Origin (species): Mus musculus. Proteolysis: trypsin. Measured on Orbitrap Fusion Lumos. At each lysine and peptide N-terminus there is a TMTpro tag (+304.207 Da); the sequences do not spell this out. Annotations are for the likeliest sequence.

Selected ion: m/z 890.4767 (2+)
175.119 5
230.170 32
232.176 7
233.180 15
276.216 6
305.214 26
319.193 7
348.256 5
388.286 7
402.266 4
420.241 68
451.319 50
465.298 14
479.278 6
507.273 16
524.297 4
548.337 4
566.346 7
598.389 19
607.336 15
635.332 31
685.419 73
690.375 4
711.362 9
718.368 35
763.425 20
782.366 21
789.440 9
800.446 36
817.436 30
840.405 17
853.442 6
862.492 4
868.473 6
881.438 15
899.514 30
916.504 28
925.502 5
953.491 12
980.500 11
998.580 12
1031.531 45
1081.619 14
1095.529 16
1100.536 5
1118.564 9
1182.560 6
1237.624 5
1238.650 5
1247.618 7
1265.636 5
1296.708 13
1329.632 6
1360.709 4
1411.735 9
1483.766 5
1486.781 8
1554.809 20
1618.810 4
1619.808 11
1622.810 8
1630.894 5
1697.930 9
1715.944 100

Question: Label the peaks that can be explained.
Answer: 451.319: y1 +K; 598.389: y2 +F; 685.419: y3 +S; 800.446: y4 +D; 899.514: y5 +V; 998.580: y6 +V; 1360.709: y9 +SQM(ox); 420.241: b1 +D; 507.273: b2 +S; 635.332: b3 +Q; 782.366: b4 +M(ox); 881.438: b5 +V; 980.500: b6 +V; 1095.529: b7 +D; 1182.560: b8 +S; 1329.632: b9 +F; 1081.619: y7-64; 1296.708: y9-64; 718.368: b4-64; 817.436: b5-64; 916.504: b6-64; 1031.531: b7-64; 1118.564: b8-64; 1265.636: b9-64; 479.278: a2; 607.336: a3; 853.442: a5; 305.214: intact tag

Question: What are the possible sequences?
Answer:
  DSQM(ox)VVDSFK (99%)

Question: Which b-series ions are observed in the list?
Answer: b1, b2, b3, b4, b5, b6, b7, b8 and b9.

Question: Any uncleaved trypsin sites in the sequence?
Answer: Count: 0.